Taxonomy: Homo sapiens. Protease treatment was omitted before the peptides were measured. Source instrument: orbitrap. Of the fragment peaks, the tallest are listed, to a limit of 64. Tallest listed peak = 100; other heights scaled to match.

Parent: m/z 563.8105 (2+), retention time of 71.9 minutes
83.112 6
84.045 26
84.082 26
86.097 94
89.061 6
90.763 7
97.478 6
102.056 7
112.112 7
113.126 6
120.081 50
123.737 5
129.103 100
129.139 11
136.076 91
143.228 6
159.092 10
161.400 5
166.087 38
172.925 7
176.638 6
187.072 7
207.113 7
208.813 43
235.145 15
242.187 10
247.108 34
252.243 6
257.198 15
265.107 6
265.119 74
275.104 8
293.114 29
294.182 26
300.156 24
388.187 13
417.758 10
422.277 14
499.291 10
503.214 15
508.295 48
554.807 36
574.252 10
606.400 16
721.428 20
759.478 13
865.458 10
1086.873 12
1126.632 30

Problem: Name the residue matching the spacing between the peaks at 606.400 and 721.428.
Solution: The step is 115.028; aspartate (D) has residue mass 115.027 and matches it.

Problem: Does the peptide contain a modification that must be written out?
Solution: Modifications to report: none.

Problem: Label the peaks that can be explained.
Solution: 84.05 is imm(E-H2O) | 84.08 is imm(K-NH3) | 86.10 is imm(L/I) | 102.06 is a1 | 120.08 is imm(F) | 136.08 is imm(Y) | 166.09 is y1 | 187.07 is int(DA) | 242.19 is int(IK) | 257.20 is int(KK) | 265.12 is a2 | 275.10 is b2-H2O | 293.11 is b2 | 294.18 is y2 | 300.16 is int(LDA) | 388.19 is b3-H2O | 417.76 is y7++ | 422.28 is y3 | 499.29 is y8++ | 503.21 is b4-H2O | 554.81 is p-H2O++ | 574.25 is b5-H2O | 606.40 is y5 | 721.43 is y6

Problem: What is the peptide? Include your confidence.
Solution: EYLDAIKKF
Confidence in the match: 99%